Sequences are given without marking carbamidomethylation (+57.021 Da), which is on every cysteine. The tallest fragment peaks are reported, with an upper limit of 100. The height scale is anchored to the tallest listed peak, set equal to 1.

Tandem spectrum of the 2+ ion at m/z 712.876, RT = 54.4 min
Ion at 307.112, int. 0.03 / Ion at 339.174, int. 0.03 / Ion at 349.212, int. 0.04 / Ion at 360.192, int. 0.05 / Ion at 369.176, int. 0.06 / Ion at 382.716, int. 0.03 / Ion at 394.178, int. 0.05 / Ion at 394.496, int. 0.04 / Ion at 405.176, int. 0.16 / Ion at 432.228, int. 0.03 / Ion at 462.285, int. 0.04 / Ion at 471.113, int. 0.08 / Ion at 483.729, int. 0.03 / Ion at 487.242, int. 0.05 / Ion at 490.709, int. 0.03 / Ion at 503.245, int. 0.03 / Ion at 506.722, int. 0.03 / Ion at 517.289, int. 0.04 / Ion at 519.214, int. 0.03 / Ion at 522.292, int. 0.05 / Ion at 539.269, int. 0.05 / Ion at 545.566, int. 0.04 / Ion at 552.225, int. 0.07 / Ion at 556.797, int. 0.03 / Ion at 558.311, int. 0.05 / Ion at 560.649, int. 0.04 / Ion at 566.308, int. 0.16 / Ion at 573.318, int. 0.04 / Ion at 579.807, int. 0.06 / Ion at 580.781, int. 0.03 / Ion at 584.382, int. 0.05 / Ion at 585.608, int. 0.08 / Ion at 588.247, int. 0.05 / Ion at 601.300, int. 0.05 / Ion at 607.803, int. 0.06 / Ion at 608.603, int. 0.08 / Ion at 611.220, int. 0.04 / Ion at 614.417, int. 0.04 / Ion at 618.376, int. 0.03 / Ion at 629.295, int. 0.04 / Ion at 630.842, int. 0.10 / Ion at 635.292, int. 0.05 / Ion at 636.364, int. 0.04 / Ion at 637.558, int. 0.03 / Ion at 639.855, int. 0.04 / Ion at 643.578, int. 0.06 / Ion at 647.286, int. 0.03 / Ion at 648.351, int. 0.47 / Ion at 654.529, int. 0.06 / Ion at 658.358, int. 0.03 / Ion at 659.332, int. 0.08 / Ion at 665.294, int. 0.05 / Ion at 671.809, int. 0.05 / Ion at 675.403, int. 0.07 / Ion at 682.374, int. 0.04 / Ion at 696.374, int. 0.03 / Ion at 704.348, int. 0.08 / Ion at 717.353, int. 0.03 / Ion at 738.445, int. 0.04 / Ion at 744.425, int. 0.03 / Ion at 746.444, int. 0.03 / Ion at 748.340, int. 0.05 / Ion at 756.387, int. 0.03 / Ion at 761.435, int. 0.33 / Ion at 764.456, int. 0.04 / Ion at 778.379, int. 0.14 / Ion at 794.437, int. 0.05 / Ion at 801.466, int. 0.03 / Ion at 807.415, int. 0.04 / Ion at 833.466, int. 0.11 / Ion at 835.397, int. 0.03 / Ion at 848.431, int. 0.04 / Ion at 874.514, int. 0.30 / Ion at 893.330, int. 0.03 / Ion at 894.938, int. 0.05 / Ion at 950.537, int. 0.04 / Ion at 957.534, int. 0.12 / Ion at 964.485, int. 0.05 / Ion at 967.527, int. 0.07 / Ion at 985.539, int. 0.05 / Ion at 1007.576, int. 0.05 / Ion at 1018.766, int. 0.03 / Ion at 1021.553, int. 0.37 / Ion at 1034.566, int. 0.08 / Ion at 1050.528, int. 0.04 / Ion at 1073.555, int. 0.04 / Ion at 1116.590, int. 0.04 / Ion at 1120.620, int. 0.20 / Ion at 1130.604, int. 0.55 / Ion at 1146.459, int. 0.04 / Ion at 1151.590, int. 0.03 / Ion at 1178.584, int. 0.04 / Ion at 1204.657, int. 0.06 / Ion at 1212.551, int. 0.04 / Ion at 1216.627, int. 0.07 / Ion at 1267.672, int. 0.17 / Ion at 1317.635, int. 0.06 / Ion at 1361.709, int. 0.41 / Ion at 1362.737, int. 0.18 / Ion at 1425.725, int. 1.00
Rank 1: FFPAEASGGVTTLK (prob. 0.90)
Chemical formula: C66H101N15O20
Theoretical neutral mass: 1423.7347 Da
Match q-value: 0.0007
Measured neutral mass: 1423.737 Da
Stretches of unproven order: A4-E5, A6-S7, G9-V10, T11-K14
Peak labels: 462.285 y4; 517.289 y11²⁺; 556.797 y12-H2O²⁺; 618.376 y6; 675.403 y7; 704.348 precursor-NH3²⁺; 744.425 y8-H2O; 833.466 y9; 1130.604 y12

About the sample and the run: The digest was prepared with trypsin. The spectra were recorded on timsTOF Pro.